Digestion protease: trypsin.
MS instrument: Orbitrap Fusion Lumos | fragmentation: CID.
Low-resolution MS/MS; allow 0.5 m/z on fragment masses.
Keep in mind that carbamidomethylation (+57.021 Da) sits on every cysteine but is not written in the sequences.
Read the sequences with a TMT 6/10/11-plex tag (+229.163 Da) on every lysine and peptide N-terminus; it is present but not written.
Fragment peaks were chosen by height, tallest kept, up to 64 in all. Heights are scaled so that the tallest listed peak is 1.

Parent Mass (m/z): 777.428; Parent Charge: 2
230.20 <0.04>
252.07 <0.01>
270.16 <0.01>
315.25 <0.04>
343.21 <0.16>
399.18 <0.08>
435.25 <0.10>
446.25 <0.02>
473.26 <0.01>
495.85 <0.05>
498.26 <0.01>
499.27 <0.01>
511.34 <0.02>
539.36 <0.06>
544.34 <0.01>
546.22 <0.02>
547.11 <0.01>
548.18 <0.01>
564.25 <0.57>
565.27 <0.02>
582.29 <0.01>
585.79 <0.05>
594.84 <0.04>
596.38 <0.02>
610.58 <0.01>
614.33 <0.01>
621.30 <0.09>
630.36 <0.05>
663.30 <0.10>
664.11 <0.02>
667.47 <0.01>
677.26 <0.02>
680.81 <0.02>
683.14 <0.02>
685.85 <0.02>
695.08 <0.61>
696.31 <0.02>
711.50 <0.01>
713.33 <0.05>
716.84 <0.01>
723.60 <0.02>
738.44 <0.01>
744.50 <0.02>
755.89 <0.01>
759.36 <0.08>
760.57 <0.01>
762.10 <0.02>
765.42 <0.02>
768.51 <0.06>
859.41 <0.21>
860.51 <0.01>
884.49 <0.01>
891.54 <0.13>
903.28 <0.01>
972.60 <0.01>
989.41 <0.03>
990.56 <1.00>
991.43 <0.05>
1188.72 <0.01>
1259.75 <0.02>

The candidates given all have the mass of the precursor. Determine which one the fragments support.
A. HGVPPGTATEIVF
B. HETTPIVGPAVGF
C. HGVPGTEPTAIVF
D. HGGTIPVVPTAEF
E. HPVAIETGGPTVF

Answer: D
The matched b and y ions number 1 for A, 4 for B, 2 for C, 16 for D and 5 for E.

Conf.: very strong, 99%
Fragment ions: 990.56 = b8 | 695.08 = b12++ | 564.25 = y5 | 859.41 = y8 | 891.54 = b7 | 663.30 = y6 | 621.30 = b11-H2O++ | 768.51 = prec-H2O++ | 630.36 = b11++ | 495.85 = b8++ | 991.43 = b8 13C | 594.84 = b10++ | 546.22 = y5-H2O | 446.25 = b7++ | 744.50 = y7-H2O | 1259.75 = b11 | 565.27 = y5 13C | 664.11 = y6 13C | 1188.72 = b10 | 860.51 = y8 13C | 547.11 = y5-H2O 13C